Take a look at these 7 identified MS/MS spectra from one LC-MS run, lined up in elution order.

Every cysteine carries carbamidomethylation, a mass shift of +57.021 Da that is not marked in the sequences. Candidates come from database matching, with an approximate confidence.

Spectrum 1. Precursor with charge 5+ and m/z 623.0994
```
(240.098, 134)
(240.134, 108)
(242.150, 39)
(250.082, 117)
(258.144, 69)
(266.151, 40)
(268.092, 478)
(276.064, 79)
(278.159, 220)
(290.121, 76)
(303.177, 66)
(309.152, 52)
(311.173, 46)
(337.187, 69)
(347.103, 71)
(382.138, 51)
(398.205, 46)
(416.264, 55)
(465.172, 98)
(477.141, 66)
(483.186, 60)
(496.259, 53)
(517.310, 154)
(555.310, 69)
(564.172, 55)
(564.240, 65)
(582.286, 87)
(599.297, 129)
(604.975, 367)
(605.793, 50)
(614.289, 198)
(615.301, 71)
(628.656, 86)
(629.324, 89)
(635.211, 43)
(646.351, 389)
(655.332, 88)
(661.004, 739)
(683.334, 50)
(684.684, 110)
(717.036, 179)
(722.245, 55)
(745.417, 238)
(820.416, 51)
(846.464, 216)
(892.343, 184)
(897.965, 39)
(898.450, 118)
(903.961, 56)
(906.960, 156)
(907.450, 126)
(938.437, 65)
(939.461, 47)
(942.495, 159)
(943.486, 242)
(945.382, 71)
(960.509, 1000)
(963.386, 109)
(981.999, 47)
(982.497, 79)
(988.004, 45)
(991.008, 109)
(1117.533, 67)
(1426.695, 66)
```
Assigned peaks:
555.310 y4
278.159 y4 2+
906.960 y15 2+
604.975 y15 3+
628.656 y16 3+ +A
991.008 y17 2+ +P
661.004 y17 3+
684.684 y18 3+ +A
717.036 y19 3+ +P
258.144 b3 +VAS
892.343 b10
963.386 b11 +A
898.450 y15-NH3 2+
981.999 y17-H2O 2+
982.497 y17-NH3 2+
240.134 b3-H2O
311.173 b4-H2O
398.205 b5-H2O
945.382 b11-H2O
266.151 int. PAP
337.187 int. APAP
347.103 int. CDA
Rank 1: VASASGGSCDAPAPAPFNHRPGSHLDSHRR (good)
Mods: only the fixed ones; Theoretical neutral mass: 3110.4601 Da; Cleavages seen: 8 of 29; Residues whose order the peaks leave open: V1-S3, A4-D10, P16-D26, S27-R30

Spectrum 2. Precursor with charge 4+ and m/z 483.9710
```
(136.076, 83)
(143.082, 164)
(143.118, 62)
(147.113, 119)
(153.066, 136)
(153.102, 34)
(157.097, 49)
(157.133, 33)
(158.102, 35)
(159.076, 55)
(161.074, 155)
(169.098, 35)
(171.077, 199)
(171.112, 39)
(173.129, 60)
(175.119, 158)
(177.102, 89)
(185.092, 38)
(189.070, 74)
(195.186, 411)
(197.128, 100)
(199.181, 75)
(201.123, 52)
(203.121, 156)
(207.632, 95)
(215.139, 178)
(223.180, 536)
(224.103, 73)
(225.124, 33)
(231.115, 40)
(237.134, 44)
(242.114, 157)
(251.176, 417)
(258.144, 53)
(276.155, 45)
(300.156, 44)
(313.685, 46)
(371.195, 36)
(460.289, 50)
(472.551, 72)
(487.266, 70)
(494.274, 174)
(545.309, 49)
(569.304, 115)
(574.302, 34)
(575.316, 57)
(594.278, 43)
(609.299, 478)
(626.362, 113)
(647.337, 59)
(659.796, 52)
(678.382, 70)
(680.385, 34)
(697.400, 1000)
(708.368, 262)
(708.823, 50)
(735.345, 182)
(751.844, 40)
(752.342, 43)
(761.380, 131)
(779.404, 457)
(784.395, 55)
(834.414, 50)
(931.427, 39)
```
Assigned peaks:
147.113 y1 +K
276.155 y2 +E
647.337 y6
784.395 y7 +H
594.278 y10 2+ +CDK
659.796 y11 2+ +M
472.551 y12 3+ +P
751.844 y13 2+ +S
189.070 b2 +GM
258.144 y2-H2O
161.074 a2
752.342 y13 2+ 13C
Rank 1: GMEISPMCDKHNASVEK (good)
Mods: only the fixed ones; Theoretical neutral mass: 1931.8540 Da; Cleavages seen: 9 of 16; From protein: 3',5'-cyclic-AMP phosphodiesterase 4D (Pde4d, Q01063); Location: 592-608; Species: Mus musculus; Residues whose order the peaks leave open: G1-M2, E3-I4, C8-K10, N12-V15

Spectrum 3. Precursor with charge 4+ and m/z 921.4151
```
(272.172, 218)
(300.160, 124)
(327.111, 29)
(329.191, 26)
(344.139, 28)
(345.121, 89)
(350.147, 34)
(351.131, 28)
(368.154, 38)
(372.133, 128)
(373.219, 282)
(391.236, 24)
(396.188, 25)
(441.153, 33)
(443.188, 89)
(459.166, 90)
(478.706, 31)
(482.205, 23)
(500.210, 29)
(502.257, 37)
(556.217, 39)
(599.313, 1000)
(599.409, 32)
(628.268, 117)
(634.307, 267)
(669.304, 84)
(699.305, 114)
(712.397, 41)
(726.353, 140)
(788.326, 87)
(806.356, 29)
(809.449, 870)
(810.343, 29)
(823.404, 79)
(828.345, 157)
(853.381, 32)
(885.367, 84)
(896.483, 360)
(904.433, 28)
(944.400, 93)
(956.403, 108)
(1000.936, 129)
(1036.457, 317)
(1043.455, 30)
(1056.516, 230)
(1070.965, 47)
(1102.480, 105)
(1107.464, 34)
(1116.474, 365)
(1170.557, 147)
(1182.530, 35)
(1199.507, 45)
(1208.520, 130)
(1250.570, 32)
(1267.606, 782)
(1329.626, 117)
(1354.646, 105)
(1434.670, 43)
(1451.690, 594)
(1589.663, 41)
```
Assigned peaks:
272.172 y2 +PR
373.219 y3 +T
502.257 y4 +E
599.313 y5 +P
300.160 y5 2+
712.397 y6 +L
809.449 y7 +P
896.483 y8 +S
1056.516 y9 +C
1170.557 y10 +N
1267.606 y11 +P
634.307 y11 2+
1354.646 y12 +S
1451.690 y13 +P
726.353 y13 2+
806.356 y14 2+ +C
1182.530 y35 3+
500.210 b5
628.268 b7 +GA
699.305 b8 +A
828.345 b9 +E
885.367 b10 +G
443.188 b10 2+
956.403 b11 +A
478.706 b11 2+
788.326 b16 2+
944.400 b20 2+
1000.936 b21 2+ +L
1036.457 b22 2+ +A
1116.474 b23 2+ +C
1208.520 b25 2+ +PS
1250.570 y11-NH3
669.304 y12-NH3 2+
1434.670 y13-NH3
482.205 b5-H2O
810.343 b9-H2O
1107.464 b23-H2O 2+
1199.507 b25-H2O 2+
327.111 int. CPS-H2O
345.121 int. CPS
372.133 int. PNC
396.188 int. PSPN
459.166 int. SPNC
556.217 int. PSPNC
Rank 1: HTSSSGAAEGASCSERPAGSLACPSPNCSPLPETPR (firm)
Mods: only the fixed ones; Theoretical neutral mass: 3681.6206 Da; Cleavages seen: 23 of 35; From protein: G protein-regulated inducer of neurite outgrowth 1 (Gprin1, Q3UNH4); Location: 29-64; Species: Mus musculus; Residues whose order the peaks leave open: T2-S5, G6-A7, S12-R16, P17-S20, P35-R36

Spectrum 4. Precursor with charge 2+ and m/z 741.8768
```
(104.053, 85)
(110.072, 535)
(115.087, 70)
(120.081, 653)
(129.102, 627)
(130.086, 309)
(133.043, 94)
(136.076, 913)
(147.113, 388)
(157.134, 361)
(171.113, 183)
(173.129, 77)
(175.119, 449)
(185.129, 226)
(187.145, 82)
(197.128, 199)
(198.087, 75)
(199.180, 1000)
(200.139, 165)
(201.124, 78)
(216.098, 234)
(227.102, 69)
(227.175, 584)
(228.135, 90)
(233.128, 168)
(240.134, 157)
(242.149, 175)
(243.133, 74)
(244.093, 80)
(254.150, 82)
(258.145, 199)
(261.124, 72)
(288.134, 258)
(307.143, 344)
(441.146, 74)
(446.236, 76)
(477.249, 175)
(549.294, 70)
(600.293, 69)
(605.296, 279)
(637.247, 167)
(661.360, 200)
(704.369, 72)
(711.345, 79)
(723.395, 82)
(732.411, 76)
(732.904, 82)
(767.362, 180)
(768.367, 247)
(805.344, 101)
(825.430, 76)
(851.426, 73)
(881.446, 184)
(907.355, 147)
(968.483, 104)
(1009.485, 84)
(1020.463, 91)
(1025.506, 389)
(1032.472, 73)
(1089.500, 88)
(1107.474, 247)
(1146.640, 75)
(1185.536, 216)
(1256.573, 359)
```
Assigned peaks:
147.113 y1 +K
307.143 y2 +C
477.249 y4 +GI
768.367 y6 +YQ
881.446 y7 +L
968.483 y8 +S
1025.506 y9 +G
1185.536 y10 +C
1256.573 y11 +A
227.175 b2 +LI
129.102 y1-H2O
130.086 y1-NH3
199.180 a2
157.134 int. IA-CO
171.113 int. GI
173.129 int. SL-CO
185.129 int. IA
201.124 int. SL
240.134 int. GSL-H2O
258.145 int. GSL
133.043 imm C(cam)
136.076 imm Y
Rank 1: LIACGSLYQGICK (firm)
Mods: only the fixed ones; Theoretical neutral mass: 1481.7371 Da; Cleavages seen: 9 of 12; From protein: Plexin-A4 (Plxna4, Q80UG2); Location: 126-138; Species: Mus musculus; Residues whose order the peaks leave open: Y8-Q9, G10-I11

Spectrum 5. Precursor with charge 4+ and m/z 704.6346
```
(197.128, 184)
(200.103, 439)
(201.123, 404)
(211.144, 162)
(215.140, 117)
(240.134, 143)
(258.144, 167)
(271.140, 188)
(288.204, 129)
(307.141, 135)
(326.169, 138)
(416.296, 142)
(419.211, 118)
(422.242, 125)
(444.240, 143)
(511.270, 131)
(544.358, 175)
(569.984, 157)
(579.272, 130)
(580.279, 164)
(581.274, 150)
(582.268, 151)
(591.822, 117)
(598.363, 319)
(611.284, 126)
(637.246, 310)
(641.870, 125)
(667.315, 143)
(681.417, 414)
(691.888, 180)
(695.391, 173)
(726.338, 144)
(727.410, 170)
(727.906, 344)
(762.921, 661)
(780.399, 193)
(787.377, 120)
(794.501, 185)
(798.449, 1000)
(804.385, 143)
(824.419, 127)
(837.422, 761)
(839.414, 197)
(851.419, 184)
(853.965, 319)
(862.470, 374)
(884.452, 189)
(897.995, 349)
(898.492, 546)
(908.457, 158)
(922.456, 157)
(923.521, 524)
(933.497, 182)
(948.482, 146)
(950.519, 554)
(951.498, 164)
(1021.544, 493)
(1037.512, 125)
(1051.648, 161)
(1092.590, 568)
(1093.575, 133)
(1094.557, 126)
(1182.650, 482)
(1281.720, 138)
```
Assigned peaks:
416.296 y3 +LKR
544.358 y4 +Q
681.417 y5 +H
794.501 y6 +L
1051.648 y8 +KE
1281.720 y10 +TE
691.888 y11 2+ +T
727.410 y12 2+ +A
762.921 y13 2+ +A
798.449 y14 2+ +A
862.470 y15 2+ +Q
897.995 y16 2+ +A
933.497 y17 2+ +A
258.144 b3 +GIS
837.422 b8
419.211 b8 2+
950.519 b9 +L
1021.544 b10 +A
511.270 b10 2+
1092.590 b11 +A
853.965 y15-NH3 2+
240.134 b3-H2O
200.103 int. AQ
201.123 int. IS
271.140 int. AAQ
898.492 y16 2+ 13C
Rank 1: GISLSHQNLAAQAAATTEKELHQLKR (firm)
Mods: none; Theoretical neutral mass: 2814.5100 Da; Cleavages seen: 15 of 25; From protein: Capping protein inhibiting regulator of actin like (Cracdl, F7B0R9); Location: 597-622; Species: Mus musculus; Residues whose order the peaks leave open: G1-S3, L4-N8, T17-E18, K19-E20, L24-R26

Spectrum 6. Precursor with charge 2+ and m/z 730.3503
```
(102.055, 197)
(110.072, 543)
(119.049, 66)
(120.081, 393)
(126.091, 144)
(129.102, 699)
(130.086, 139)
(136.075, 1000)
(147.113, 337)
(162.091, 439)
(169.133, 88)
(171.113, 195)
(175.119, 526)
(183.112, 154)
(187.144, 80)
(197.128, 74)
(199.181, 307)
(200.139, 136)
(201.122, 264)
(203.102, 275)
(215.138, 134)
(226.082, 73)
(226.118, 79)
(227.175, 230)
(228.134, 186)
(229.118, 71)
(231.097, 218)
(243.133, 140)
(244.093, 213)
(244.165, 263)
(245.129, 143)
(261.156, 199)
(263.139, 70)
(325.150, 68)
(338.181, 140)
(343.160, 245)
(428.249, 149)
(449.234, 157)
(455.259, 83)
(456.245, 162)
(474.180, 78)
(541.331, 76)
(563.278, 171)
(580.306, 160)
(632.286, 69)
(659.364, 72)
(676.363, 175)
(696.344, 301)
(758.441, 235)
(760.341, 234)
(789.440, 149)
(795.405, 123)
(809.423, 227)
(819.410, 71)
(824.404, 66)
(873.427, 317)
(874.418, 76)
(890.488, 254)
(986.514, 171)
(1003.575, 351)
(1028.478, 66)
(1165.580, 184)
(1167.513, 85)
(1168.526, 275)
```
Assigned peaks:
175.119 y1 +R
338.181 y2 +Y
632.286 y4 +M[+15.9949]F
760.341 y5 +Q
873.427 y6 +L
986.514 y7 +L
231.097 b2 +TE
474.180 b4 +NE
696.344 y5-CH4SO
203.102 a2
102.055 imm E
120.081 imm F
136.075 imm Y
Rank 1: TENELLQM[+15.9949]FYR (firm)
Mods: oxidation on M8; Theoretical neutral mass: 1458.6813 Da; Cleavages seen: 7 of 10; From protein: Coronin-2A (Coro2a, Q8C0P5); Location: 478-488; Species: Mus musculus; Residues whose order the peaks leave open: T1-E2, N3-E4, M8-F9

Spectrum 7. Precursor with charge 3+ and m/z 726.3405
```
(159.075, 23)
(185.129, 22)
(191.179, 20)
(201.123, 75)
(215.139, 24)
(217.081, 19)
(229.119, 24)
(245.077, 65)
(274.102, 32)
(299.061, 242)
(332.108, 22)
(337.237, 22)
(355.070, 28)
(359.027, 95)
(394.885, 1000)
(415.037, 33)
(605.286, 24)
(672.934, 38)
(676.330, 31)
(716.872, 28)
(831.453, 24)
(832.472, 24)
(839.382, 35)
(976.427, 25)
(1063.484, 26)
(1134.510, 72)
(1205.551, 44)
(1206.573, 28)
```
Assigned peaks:
605.286 y5
676.330 y6 +A
839.382 y7 +Y
1063.484 y9 +SH
1134.510 y10 +A
1205.551 y11 +A
159.075 b2 +SA
274.102 b3 +D
Rank 1: SADESGQALLAASHYASDEVR (good)
Mods: none; Theoretical neutral mass: 2176.0033 Da; Cleavages seen: 8 of 20; From protein: Spectrin alpha chain, non-erythrocytic 1 (Sptan1, P16546); Location: 419-439; Species: Mus musculus; Residues whose order the peaks leave open: S1-A2, E4-L10, S13-H14, S17-R21

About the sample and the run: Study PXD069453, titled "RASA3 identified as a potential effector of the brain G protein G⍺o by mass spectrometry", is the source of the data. The material is from Mus musculus. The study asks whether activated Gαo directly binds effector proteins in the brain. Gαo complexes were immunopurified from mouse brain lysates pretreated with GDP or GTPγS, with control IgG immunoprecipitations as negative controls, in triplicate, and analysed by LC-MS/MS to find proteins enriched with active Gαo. Whole brain lysate pretreated with GDP or GTPγS; anti-Gαo or control IgG crosslinked-bead IP; short SDS-PAGE gel plug, in-gel trypsin digestion; nanoACQUITY UPLC C18, Q Exactive Plus DDA HCD. Experimental condition: material: whole brain lysate immunoprecipitate; treatment: anti-Gαo IP, GTPγS; dose: 100 µM nucleotide; extract: gel plug in-gel tryptic digest. Cleavage enzyme: trypsin. The instrument was Q Exactive Plus.